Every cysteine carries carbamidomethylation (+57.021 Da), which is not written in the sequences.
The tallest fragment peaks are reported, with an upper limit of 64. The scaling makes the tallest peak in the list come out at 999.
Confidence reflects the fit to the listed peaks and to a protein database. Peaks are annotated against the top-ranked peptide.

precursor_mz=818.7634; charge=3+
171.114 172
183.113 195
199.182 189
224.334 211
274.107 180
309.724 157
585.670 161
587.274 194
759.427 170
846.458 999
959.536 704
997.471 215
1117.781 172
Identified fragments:
b_2 171.114
y_7 759.427
y_8 846.458
y_9 959.536
b_10 997.471
Potential peptides:
* IGSGSFGDIYLGTNIISGEEIAIK (prob. 60%)
Neutral mass: 2453.268 Da

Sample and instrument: This one is from Sordaria macrospora. Proteins were digested with trypsin. Note that the instrument was Q Exactive HF. Charge deconvolution was applied to those fragments whose charge was readable.